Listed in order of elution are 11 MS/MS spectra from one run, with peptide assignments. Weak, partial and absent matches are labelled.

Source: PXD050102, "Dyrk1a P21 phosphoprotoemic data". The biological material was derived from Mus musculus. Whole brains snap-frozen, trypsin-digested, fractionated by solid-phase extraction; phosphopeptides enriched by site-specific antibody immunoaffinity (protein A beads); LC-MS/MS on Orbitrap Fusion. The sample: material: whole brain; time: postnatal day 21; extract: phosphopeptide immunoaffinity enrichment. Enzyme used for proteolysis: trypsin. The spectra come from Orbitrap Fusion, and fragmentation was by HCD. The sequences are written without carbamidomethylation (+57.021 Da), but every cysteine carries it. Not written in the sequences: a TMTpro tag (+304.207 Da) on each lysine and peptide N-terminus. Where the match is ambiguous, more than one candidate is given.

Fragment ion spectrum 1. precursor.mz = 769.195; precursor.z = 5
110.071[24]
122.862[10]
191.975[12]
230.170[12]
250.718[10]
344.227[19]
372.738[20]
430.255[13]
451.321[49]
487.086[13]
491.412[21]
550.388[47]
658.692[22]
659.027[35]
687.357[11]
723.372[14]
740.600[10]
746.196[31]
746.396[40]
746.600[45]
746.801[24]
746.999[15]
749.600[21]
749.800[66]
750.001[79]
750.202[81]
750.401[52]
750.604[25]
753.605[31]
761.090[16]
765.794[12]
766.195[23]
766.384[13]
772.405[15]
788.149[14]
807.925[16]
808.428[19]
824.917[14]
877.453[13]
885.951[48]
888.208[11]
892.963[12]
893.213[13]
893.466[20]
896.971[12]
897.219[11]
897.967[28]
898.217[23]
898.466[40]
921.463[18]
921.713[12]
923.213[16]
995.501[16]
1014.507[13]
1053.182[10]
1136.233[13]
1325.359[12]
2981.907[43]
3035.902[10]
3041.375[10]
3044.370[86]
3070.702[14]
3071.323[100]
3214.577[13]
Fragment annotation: 451.321 (y1), 550.388 (y2), 344.227 (y3^2), 372.738 (y4^2), 687.357 (b11^2), 772.405 (b13^2), 807.925 (b14^2), 995.501 (b24^3), 885.951 (b16-H3PO4^2), 749.600 (precursor-H3PO4^5), 765.794 (precursor-NH3^5), 110.071 (imm. H), 749.800 (precursor-H3PO4^5 isotope), 750.001 (precursor-H3PO4^5 2nd isotope), 750.202 (precursor-H3PO4^5 3rd isotope), 808.428 (b14^2 isotope)
First choice: GEATAERPGEAAVASS(+79.97)PSKANGQENGHVK (moderate, 80%); alternatively GEATAERPGEAAVAS(+79.97)SPSKANGQENGHVK (very low, 10%)
Positional isomers that this scan does not fully resolve.

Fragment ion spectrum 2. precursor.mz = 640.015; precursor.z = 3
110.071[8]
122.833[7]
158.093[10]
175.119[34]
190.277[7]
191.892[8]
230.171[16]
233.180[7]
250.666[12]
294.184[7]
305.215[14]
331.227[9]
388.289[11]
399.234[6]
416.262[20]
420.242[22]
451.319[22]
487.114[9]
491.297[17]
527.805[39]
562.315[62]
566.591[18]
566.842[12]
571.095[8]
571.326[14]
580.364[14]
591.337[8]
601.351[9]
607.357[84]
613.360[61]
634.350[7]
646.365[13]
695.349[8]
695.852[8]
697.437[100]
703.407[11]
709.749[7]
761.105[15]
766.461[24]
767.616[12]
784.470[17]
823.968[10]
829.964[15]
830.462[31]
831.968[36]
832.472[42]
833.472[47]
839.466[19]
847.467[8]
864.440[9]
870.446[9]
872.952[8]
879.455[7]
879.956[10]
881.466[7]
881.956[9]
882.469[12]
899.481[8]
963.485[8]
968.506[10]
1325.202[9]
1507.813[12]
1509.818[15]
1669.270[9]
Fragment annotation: 175.119 (y1), 416.262 (y3), 697.437 (y6), 864.440 (y7), 420.242 (b1), 527.805 (b4^2), 695.349 (b7^2), 158.093 (y1-NH3), 399.234 (y3-NH3), 766.461 (y7-H3PO4), 562.315 (b5-H3PO4^2), 646.365 (b7-H3PO4^2), 607.357 (precursor-H3PO4^3), 305.215 (whole tag), 695.852 (b7^2 isotope)
First choice: DKSDS(+79.97)PAIQLR (high, 95%)

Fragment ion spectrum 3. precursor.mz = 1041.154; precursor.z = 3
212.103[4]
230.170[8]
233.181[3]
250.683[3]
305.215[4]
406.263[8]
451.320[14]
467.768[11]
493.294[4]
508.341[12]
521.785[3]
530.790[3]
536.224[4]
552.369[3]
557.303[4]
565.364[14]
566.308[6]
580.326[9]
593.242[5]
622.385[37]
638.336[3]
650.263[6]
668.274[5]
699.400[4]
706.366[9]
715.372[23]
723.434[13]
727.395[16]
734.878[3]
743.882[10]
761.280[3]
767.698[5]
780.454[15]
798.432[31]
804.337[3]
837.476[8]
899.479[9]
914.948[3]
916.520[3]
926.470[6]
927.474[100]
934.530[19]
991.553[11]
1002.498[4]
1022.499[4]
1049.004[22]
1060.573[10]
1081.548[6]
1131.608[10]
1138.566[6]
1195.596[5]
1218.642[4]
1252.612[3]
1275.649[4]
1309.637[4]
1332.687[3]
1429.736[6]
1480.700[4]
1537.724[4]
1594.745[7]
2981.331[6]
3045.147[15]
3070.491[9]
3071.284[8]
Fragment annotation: 451.320 (y1), 508.341 (y2), 565.364 (y3), 622.385 (y4), 723.434 (y5), 780.454 (y6), 837.476 (y7), 934.530 (y8), 467.768 (y8^2), 991.553 (y9), 406.263 (b1), 493.294 (b2), 580.326 (b3), 727.395 (b4), 798.432 (b5), 927.474 (b6), 1081.548 (b8), 1138.566 (b9), 1195.596 (b10), 1252.612 (b11), 1309.637 (b12), 1480.700 (b15), 1537.724 (b16), 1594.745 (b17), 916.520 (y8-H2O), 1060.573 (y10-H3PO4), 530.790 (y10-H3PO4^2), 1131.608 (y11-H3PO4), 566.308 (y11-H3PO4^2), 1218.642 (y12-H3PO4), 638.336 (y13-H3PO4^2), 1332.687 (y14-H3PO4), 1429.736 (y15-H3PO4), 715.372 (y15-H3PO4^2), 743.882 (y16-H3PO4^2), 914.948 (y22-H3PO4^2), 1049.004 (y26-H3PO4^2), 699.400 (a4), 899.479 (a6), 212.103 (PGG internal), 305.215 (whole tag)
First choice: TSSFAEPGGGGGGGGGGPGGSAS(+79.97)GPGGTGGGK (very high, 99%)

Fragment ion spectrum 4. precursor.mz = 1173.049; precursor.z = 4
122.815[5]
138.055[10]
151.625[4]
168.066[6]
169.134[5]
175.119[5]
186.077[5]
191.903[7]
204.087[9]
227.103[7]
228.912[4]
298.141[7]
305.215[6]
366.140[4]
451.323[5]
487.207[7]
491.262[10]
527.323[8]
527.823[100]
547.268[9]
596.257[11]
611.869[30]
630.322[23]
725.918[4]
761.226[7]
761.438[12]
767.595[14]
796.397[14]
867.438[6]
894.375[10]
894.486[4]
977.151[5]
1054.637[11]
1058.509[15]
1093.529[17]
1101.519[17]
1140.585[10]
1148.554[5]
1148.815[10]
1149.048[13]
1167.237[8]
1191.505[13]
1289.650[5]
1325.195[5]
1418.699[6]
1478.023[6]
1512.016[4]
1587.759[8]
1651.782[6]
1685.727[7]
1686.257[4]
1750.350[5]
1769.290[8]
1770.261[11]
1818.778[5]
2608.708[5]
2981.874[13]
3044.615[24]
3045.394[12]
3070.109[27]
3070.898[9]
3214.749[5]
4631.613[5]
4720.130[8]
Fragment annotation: 175.119 (y1), 630.322 (y5), 894.375 (y7), 1191.505 (y10), 596.257 (y10^2), 1054.637 (b4), 527.823 (b4^2), 611.869 (b6^2), 725.918 (b8^2), 761.438 (b9^2), 977.151 (b21^3), 1058.509 (b23^3), 1651.782 (b24^2), 1101.519 (b24^3), 796.397 (y7-H3PO4), 867.438 (y8-H3PO4), 1093.529 (y10-H3PO4), 547.268 (y10-H3PO4^2), 1289.650 (y12-H3PO4), 1418.699 (y13-H3PO4), 1769.290 (y32-H3PO4^2), 1148.554 (precursor-H3PO4^4), 227.103 (EP internal), 298.141 (PEA internal), 305.215 (whole tag), 1148.815 (precursor-H3PO4^4 isotope)
First choice: TKTDPAPMAPPPRGEEEEEEEEDEPVPEAPS(+79.97)PTQER (high, 90%)

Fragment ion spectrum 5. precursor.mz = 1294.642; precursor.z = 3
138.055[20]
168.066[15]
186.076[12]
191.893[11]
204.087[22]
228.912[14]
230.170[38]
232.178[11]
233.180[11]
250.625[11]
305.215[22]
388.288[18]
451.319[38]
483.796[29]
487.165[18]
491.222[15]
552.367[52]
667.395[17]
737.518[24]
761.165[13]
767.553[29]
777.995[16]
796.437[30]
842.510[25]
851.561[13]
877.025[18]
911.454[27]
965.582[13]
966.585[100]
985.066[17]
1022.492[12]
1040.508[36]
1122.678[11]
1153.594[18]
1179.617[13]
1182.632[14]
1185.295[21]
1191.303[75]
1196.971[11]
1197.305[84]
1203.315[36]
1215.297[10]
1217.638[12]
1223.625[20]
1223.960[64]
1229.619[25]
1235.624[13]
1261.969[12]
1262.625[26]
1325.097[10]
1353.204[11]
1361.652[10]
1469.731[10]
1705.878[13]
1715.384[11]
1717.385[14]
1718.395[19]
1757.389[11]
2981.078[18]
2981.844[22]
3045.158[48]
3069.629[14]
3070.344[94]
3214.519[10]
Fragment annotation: 451.319 (y1), 552.367 (y2), 667.395 (y3), 796.437 (y4), 1040.508 (y6), 1153.594 (y7), 1469.731 (y10), 1022.492 (y6-H2O), 305.215 (whole tag)
First choice: RKSSSSVQLMESS(+79.97)ESTNTTIEDEDTK (very low, 25%); alternatively RKSSSSVQLMES(+79.97)SESTNTTIEDEDTK (very low, 25%); alternatively RKSSSSVQLMESSES(+79.97)TNTTIEDEDTK (very low, 20%); alternatively RKSSSSVQLMESSEST(+79.97)NTTIEDEDTK (very low, 15%)
Positional isomers that this scan does not fully resolve.

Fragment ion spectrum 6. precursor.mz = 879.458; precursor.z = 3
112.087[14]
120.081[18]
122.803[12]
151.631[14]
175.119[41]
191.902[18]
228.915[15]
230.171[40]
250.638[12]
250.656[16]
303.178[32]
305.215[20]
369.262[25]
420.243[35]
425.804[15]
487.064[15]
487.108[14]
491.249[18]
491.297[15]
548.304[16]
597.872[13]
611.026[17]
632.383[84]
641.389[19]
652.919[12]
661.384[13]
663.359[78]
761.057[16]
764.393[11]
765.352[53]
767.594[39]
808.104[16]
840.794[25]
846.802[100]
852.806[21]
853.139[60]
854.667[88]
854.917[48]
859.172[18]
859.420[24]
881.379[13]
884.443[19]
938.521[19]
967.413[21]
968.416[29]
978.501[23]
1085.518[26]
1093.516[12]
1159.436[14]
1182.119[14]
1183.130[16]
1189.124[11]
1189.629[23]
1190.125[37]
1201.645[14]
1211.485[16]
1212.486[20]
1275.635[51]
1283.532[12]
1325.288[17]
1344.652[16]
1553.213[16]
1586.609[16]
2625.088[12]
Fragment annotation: 175.119 (y1), 663.359 (y6), 978.501 (y9), 1275.635 (y12), 420.243 (b1), 548.304 (b2), 661.384 (b3), 597.872 (b5^2), 1344.652 (y13-H3PO4), 632.383 (b6-H3PO4^2), 938.521 (b12-H3PO4^2), 846.802 (precursor-H3PO4^3), 112.087 (imm. R-NH3), 120.081 (imm. F), 305.215 (whole tag)
First choice: DQITKS(+79.97)PAEVTDIGFGNR (high, 90%)

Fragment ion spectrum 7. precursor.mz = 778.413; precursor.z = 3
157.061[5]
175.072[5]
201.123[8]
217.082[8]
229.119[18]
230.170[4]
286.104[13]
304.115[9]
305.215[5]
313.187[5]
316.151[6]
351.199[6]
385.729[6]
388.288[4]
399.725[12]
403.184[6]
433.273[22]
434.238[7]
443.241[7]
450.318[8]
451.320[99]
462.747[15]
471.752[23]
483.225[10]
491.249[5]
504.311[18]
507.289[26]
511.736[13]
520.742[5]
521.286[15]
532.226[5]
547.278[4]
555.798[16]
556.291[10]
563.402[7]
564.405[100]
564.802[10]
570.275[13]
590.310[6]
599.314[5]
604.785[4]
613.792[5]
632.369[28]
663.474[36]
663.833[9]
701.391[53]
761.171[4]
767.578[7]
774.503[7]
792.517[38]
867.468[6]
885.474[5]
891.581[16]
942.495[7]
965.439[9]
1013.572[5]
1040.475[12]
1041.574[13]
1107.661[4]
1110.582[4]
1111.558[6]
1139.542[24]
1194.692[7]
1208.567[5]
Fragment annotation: 451.320 (y1), 564.405 (y2), 663.474 (y3), 792.517 (y4), 891.581 (y5), 1107.661 (y7), 1194.692 (y8), 433.273 (b1), 504.311 (b2), 632.369 (b3), 1040.475 (b7), 1139.542 (b8), 774.503 (y4-H2O), 701.391 (b4-H3PO4), 885.474 (b6-H3PO4), 965.439 (b6-H2O), 942.495 (b7-H3PO4), 1041.574 (b8-H3PO4), 1208.567 (b9-H2O), 157.061 (SS-H2O internal), 175.072 (SS internal), 201.123 (EV-CO internal), 217.082 (SE internal), 229.119 (EV internal), 286.104 (SSE-H2O internal), 304.115 (SSE internal), 316.151 (SEV internal), 403.184 (VSSE internal), 305.215 (whole tag)
First choice: QAQS(+79.97)PSGVSSEVEVLK (very high, 99%)

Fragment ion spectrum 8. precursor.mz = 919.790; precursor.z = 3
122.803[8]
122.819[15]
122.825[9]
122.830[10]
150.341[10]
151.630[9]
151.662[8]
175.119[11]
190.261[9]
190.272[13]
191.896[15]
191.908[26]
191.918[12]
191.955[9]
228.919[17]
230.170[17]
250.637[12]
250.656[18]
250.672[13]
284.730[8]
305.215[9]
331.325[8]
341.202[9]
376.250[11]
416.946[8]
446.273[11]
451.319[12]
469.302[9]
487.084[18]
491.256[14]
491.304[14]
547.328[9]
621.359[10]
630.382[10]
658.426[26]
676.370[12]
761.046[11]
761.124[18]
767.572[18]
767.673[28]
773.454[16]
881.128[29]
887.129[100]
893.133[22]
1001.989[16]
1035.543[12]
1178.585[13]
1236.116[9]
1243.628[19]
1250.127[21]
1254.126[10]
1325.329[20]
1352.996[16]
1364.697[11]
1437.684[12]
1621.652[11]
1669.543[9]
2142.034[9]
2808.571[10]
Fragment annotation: 175.119 (y1), 446.273 (y4), 658.426 (y6), 773.454 (y7), 1035.543 (y9), 1437.684 (y13), 376.250 (b1), 469.302 (b3^2), 547.328 (b5-H3PO4^2), 676.370 (b7-H3PO4^2), 887.129 (precursor-H3PO4^3), 305.215 (whole tag)
First choice: AKESS(+79.97)EESGEFDDLVSALR (low, 60%); alternatively AKES(+79.97)SEESGEFDDLVSALR (low, 40%)
Positional isomers that this scan does not fully resolve.

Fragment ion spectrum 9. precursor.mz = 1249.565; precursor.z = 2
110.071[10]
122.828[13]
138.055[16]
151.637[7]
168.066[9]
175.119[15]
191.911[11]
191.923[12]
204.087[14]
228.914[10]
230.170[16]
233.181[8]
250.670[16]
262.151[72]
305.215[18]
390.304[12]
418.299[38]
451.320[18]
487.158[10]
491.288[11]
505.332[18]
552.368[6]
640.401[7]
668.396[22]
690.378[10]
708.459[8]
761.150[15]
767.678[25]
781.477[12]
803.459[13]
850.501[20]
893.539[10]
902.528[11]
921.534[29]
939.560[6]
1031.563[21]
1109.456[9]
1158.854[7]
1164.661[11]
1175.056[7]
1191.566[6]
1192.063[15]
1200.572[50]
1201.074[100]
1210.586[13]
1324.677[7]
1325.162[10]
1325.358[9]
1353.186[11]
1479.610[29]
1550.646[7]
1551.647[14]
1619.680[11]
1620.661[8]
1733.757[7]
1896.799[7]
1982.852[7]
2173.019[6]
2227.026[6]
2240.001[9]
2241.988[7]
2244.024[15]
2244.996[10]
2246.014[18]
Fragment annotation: 175.119 (y1), 262.151 (y2), 1109.456 (y9), 1479.610 (y13), 1550.646 (y14), 418.299 (b1), 505.332 (b2), 668.396 (b3), 781.477 (b4), 1619.680 (y15-H3PO4), 1982.852 (y18-H3PO4), 850.501 (b5-H3PO4), 921.534 (b6-H3PO4), 390.304 (a1), 640.401 (a3), 1200.572 (precursor-H3PO4^2), 305.215 (whole tag), 1201.074 (precursor-H3PO4^2 isotope)
First choice: LSYLS(+79.97)APGSEYSMYSTDSR (very high, 99%)

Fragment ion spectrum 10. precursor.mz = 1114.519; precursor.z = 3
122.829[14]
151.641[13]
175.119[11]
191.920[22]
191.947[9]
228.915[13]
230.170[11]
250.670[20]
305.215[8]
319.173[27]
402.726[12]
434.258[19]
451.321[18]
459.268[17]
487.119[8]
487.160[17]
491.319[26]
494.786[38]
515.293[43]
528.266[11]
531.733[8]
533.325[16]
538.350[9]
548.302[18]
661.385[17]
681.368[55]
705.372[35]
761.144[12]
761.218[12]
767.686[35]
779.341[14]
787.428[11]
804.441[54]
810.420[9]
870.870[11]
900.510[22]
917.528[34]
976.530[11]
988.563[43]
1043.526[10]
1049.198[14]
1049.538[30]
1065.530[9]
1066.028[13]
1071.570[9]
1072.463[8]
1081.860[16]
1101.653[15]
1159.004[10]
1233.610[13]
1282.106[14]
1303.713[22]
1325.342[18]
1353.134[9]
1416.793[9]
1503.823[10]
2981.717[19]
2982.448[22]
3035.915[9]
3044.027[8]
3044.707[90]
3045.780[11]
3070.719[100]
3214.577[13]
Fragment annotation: 175.119 (y1), 319.173 (y3), 515.293 (y5), 779.341 (y7), 434.258 (b1), 533.325 (b2), 705.372 (b4), 804.441 (b5), 917.528 (b6), 988.563 (b7), 1101.653 (b8), 1303.713 (b10), 1416.793 (b11), 1503.823 (b12), 1282.106 (b22^2), 681.368 (y7-H3PO4), 870.870 (y17-H3PO4^2), 1081.860 (precursor-H3PO4^3), 305.215 (whole tag)
First choice: EVGDVIALSDISPSGAADHS(+79.97)QEPS(+79.97)PVGSR (moderate, 80%); alternatively EVGDVIALSDISPS(+79.97)GAADHSQEPS(+79.97)PVGSR (very low, 15%)
Positional isomers that this scan does not fully resolve.

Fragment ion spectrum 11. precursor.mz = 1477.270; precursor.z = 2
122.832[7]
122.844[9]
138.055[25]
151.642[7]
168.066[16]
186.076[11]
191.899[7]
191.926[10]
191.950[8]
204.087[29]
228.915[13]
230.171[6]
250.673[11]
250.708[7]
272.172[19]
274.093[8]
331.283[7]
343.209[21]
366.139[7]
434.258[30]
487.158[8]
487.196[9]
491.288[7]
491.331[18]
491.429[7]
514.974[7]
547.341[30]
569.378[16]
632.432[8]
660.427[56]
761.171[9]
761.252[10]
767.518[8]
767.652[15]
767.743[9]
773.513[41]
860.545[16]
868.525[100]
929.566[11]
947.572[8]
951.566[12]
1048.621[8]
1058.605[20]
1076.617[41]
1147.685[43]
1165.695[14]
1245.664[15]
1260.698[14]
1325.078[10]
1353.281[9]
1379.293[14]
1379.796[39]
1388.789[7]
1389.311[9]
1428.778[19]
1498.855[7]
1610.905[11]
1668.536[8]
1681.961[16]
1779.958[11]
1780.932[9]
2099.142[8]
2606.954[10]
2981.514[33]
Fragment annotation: 272.172 (y2), 343.209 (y3), 569.378 (y5), 868.525 (y8), 1245.664 (y11), 434.258 (b1), 547.341 (b2), 660.427 (b3), 773.513 (b4), 860.545 (b5), 947.572 (b6), 1076.617 (b7), 1260.698 (b9), 951.566 (y9-H3PO4), 1147.685 (y11-H3PO4), 1779.958 (y17-H3PO4), 929.566 (b6-H2O), 1058.605 (b7-H2O), 1610.905 (b13-H3PO4), 632.432 (a3), 1048.621 (a7)
First choice: ELILSSEPSPAVT(+79.97)PVT(+79.97)PTTLIAPR (very high, 98%)